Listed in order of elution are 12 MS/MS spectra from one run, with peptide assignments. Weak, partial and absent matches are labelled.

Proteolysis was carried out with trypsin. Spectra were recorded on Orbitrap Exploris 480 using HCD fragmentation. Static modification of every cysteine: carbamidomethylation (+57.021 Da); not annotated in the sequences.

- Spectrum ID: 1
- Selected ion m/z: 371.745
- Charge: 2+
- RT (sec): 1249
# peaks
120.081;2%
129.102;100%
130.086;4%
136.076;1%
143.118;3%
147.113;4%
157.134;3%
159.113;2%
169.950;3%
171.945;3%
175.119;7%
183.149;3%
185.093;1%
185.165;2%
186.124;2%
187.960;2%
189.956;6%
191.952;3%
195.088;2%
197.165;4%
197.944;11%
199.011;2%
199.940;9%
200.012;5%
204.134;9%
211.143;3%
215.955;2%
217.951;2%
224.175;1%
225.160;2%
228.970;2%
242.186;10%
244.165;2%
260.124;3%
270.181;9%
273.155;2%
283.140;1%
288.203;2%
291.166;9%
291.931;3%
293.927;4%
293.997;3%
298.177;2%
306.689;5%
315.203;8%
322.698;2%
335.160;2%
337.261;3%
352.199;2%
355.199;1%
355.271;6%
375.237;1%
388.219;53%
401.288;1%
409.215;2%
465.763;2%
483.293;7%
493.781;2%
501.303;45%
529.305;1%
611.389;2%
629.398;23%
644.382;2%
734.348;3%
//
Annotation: 147.113 [y1], 204.134 [y2], 291.166 [y3], 388.219 [y4], 501.303 [y5], 629.398 [y6], 315.203 [y6²⁺], 242.186 [b2], 355.271 [b3], 270.181 [b5²⁺], 129.102 [y1-H2O], 130.086 [y1-NH3], 186.124 [y2-H2O], 273.155 [y3-H2O], 483.293 [y5-H2O], 611.389 [y6-H2O], 306.689 [y6-NH3²⁺], 224.175 [b2-H2O], 225.160 [b2-NH3], 337.261 [b3-H2O], 183.149 [int. LP-CO], 185.093 [int. PS], 211.143 [int. LP], 298.177 [int. LPS], 355.199 [int. LPSG]
Candidate: IKLPSGK
Estimated confidence: high, 95%
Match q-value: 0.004

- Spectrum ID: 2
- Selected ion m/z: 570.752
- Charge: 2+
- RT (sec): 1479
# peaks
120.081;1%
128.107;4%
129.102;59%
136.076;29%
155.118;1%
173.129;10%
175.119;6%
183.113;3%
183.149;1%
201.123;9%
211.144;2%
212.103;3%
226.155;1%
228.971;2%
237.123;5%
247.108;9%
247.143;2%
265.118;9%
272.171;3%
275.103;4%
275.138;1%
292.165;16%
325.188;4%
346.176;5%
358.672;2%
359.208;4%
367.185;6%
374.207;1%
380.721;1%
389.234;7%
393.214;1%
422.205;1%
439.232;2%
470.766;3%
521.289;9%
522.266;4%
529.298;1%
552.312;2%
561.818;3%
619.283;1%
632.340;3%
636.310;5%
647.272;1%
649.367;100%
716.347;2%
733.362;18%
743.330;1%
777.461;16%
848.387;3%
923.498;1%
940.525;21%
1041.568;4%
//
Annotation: 175.119 [y1], 272.171 [y2], 359.208 [y3], 522.266 [y4], 636.310 [y5], 733.362 [y6], 367.185 [y6²⁺], 848.387 [y7], 619.283 [y5-NH3], 358.672 [y6-NH3²⁺], 275.103 [b2-H2O], 265.118 [a2], 136.076 [immonium Y]
Candidate: EYDPNYSPR
Estimated confidence: very high, 99%
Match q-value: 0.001

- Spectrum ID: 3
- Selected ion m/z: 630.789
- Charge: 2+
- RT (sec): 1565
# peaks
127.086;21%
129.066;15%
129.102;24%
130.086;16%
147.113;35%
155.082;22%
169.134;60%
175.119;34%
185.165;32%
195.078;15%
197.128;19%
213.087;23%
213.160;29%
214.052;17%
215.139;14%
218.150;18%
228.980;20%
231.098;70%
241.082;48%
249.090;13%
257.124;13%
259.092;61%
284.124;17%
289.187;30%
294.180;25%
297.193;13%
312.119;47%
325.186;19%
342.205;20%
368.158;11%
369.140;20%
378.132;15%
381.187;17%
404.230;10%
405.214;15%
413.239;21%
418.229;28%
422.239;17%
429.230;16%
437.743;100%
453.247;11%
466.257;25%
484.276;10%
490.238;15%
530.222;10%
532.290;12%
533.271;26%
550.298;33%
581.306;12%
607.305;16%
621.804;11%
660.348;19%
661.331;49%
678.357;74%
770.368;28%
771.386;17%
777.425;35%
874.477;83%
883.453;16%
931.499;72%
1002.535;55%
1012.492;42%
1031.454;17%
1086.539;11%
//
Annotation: 175.119 [y1], 607.305 [y5], 770.368 [y6], 883.453 [y7], 1012.492 [y8], 249.090 [b2], 378.132 [b3]
Candidate: TM[Oxidation]ELYTETTR
Estimated confidence: high, 90%
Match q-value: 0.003
Probably mixed in: EEAGPVQQQFK (2+), giving 147.113 [y1], 259.092 [b2], 294.180 [y2], 422.239 [y3], 550.298 [y4], 678.357 [y5], 777.425 [y6], 874.477 [y7], 931.499 [y8], 1002.535 [y9]

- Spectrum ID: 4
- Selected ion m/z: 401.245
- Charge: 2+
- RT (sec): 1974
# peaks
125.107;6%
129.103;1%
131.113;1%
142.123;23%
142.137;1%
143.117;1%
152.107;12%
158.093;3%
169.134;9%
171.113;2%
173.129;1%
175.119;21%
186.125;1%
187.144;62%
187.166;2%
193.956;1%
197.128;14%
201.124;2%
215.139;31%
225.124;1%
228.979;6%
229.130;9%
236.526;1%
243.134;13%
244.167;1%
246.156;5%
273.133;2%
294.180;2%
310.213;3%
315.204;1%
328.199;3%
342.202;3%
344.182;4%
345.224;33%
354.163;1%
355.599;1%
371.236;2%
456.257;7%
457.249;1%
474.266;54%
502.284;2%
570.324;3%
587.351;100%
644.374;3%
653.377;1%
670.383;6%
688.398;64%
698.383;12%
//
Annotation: 175.119 [y1], 246.156 [y2], 345.224 [y3], 474.266 [y4], 587.351 [y5], 294.180 [y5²⁺], 688.398 [y6], 215.139 [b2], 158.093 [y1-NH3], 229.130 [y2-NH3], 328.199 [y3-NH3], 456.257 [y4-H2O], 570.324 [y5-NH3], 670.383 [y6-H2O], 197.128 [b2-H2O], 310.213 [b3-H2O], 187.144 [a2], 143.117 [int. VA-CO], 171.113 [int. VA], 225.124 [int. LE-H2O], 243.134 [int. LE], 342.202 [int. LEV], 344.182 [int. TLE]
Candidate: LTLEVAR
Estimated confidence: high, 95%
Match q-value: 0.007

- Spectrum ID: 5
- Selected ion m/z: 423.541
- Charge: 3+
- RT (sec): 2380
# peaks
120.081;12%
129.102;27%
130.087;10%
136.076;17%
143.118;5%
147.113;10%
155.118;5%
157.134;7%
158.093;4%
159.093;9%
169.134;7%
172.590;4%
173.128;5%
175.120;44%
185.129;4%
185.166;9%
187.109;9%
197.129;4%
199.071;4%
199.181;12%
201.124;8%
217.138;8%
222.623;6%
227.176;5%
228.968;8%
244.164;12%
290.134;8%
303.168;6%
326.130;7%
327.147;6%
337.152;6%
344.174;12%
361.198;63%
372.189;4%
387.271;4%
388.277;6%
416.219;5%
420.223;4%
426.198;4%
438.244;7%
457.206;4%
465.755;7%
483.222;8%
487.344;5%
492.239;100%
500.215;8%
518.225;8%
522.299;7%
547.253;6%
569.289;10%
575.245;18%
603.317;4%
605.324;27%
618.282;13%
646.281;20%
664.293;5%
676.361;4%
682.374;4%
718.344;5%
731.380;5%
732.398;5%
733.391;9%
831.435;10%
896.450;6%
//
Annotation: no assignments
Candidate: none found

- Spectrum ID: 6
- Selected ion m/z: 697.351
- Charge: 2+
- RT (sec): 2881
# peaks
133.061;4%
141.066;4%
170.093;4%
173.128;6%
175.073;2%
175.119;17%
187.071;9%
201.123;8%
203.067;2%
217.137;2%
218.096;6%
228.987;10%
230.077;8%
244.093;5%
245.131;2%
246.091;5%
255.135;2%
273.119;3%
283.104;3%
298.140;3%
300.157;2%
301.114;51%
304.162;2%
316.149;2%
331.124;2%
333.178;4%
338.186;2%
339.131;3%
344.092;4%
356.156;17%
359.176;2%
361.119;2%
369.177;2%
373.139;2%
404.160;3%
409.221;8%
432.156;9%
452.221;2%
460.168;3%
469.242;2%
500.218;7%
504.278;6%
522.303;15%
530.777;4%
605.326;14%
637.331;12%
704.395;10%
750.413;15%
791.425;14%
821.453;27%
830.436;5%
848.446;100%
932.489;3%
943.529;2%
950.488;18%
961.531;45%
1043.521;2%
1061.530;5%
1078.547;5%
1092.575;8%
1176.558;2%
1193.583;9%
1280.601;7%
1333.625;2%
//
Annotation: 175.119 [y1], 338.186 [y2], 409.221 [y3], 522.303 [y4], 637.331 [y5], 750.413 [y6], 821.453 [y7], 950.488 [y8], 1078.547 [y9], 1193.583 [y10], 1280.601 [y11], 201.123 [b2], 316.149 [b3], 932.489 [y8-H2O], 1061.530 [y9-NH3], 530.777 [y9-H2O²⁺], 1176.558 [y10-NH3], 298.140 [b3-H2O], 173.128 [a2], 300.157 [int. ALD], 331.124 [int. SDQ], 460.168 [int. SDQE]
Candidate: LSDQEALDIAYR
Estimated confidence: very high, 99%
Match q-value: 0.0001

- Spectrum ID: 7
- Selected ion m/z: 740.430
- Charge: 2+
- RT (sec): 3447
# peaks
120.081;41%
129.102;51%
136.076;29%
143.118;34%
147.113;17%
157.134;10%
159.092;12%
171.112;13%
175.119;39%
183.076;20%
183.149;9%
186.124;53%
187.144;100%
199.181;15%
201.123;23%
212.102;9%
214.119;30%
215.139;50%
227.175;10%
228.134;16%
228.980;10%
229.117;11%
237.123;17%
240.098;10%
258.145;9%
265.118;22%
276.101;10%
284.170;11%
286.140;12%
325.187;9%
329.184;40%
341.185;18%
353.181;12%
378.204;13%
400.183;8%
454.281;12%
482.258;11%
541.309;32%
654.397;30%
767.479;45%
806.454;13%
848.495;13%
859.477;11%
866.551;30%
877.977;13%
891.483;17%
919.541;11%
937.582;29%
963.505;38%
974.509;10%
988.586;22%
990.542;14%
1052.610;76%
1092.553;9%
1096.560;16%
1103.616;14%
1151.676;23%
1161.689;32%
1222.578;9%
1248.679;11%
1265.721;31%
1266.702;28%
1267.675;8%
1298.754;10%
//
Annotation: 147.113 [y1], 284.170 [y2], 454.281 [y4], 541.309 [y5], 654.397 [y6], 767.479 [y7], 866.551 [y8], 937.582 [y9], 1052.610 [y10], 1151.676 [y11], 1265.721 [y12], 215.139 [b2], 329.184 [b3], 129.102 [y1-H2O], 187.144 [a2], 258.145 [int. SIG], 286.140 [int. VDA], 400.183 [int. NVDA]
Candidate: TLNVDAVIISIGHK
Estimated confidence: very high, 99%
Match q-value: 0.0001

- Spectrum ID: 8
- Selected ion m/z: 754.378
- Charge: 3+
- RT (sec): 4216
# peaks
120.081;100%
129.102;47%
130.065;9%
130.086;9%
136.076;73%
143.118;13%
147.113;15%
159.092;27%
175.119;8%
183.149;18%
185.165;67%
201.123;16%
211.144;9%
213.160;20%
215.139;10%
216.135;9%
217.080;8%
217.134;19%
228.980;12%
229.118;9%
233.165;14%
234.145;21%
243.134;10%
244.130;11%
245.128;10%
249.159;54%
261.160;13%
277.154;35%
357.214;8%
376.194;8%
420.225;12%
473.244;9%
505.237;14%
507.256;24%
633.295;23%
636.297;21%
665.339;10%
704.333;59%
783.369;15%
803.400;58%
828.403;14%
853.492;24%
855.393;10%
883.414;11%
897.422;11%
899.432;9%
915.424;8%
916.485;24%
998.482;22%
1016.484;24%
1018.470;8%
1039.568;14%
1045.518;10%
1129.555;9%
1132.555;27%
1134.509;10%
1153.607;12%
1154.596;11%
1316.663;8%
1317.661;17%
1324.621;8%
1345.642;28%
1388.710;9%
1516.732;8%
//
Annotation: 175.119 [y1], 376.194 [y3], 505.237 [y4], 633.295 [y5], 704.333 [y6], 803.400 [y7], 916.485 [y8], 1045.518 [y9], 1132.555 [y10], 665.339 [b5], 828.403 [b6], 1016.484 [b8], 1345.642 [b11], 245.128 [y2-NH3], 897.422 [b7-H2O], 998.482 [b8-H2O], 185.165 [int. IV-CO], 201.123 [int. IS], 213.160 [int. IV], 215.139 [int. TI], 217.080 [int. SE], 243.134 [int. EI], 120.081 [immonium F], 136.076 [immonium Y]
Candidate: FRDVFYSTISEIVAQENSR
Estimated confidence: very high, 99%
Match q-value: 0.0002

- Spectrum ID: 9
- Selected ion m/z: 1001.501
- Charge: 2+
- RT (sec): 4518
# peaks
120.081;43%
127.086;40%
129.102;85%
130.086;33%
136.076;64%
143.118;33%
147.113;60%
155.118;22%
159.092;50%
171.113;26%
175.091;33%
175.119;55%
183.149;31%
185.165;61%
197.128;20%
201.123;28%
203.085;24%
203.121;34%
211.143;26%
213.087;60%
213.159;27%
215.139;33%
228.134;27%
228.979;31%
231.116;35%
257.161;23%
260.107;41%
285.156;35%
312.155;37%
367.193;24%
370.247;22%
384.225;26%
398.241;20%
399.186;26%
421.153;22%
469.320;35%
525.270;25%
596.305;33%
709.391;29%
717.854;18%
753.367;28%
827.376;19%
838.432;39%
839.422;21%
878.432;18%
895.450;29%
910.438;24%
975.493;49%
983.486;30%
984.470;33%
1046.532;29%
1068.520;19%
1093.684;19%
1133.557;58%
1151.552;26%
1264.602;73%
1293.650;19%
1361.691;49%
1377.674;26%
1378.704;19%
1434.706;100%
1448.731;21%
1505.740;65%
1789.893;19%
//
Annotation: 147.113 [y1], 1151.552 [y10], 1361.691 [y12], 1448.731 [y13], 129.102 [y1-H2O], 130.086 [y1-NH3], 1133.557 [y10-H2O], 215.139 [a2], 120.081 [immonium F], 136.076 [immonium Y]
Candidate: EIPDVSPLFSGQGAYFFK
Estimated confidence: low, 60%

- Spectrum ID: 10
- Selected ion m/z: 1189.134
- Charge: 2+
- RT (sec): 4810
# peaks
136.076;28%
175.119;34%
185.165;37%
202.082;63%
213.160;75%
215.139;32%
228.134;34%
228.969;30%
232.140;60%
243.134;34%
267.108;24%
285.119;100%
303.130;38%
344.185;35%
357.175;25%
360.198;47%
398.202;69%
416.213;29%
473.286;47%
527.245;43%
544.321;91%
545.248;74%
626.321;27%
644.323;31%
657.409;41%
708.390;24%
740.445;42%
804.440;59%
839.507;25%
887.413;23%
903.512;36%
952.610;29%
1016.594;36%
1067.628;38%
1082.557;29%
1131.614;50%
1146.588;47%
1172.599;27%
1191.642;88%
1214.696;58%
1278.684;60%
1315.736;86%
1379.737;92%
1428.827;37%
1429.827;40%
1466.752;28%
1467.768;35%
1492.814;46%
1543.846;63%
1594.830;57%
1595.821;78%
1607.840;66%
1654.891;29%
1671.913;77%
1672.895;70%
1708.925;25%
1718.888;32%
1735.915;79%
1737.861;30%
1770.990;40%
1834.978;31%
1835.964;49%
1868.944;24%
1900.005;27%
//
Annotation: 708.390 [y6], 213.160 [b2], 1278.684 [b14-H2O], 185.165 [a2], 136.076 [immonium Y]
Candidate: VLVAGACIGAAEAILEMGLEYVK
Estimated confidence: low, 60%
Other contenders: EINGESLTDLKLRTGLEFSVR (very low, 5%)
More than one sequence is compatible with the scan.

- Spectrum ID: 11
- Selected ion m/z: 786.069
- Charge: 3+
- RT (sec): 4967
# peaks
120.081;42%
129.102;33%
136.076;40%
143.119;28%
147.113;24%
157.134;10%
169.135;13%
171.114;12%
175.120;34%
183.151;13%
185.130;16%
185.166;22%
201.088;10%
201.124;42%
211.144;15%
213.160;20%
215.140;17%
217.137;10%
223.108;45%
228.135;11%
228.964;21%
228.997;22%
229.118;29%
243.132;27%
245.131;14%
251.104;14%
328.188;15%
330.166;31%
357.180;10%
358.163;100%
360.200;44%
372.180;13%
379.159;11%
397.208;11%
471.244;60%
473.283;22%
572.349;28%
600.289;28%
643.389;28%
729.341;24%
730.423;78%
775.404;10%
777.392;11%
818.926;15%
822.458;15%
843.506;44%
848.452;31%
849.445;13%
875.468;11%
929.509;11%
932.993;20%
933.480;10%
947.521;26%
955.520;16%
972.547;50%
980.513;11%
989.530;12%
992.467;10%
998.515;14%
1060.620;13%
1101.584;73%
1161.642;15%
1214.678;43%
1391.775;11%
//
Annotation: 147.113 [y1], 848.452 [y7], 947.521 [y8], 1060.620 [y9], 1161.642 [y10], 775.404 [y14²⁺], 818.926 [y15²⁺], 875.468 [y16²⁺], 932.993 [y17²⁺], 989.530 [y18²⁺], 251.104 [b2], 379.159 [b3], 129.102 [y1-H2O], 929.509 [y8-H2O], 980.513 [y18-H2O²⁺], 223.108 [a2], 136.076 [immonium Y]
Candidate: SYQIDISGTTETLVTLEDSRK
Estimated confidence: very high, 99%
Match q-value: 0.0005

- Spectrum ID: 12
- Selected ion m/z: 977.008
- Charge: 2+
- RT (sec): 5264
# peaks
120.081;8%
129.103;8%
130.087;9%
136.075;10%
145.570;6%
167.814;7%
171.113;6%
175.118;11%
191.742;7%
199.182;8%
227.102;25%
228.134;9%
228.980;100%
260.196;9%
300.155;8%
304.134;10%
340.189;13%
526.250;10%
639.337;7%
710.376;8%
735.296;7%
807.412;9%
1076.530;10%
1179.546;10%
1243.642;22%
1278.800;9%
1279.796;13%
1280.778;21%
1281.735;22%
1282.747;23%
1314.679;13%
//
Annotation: no assignments
Candidate: none found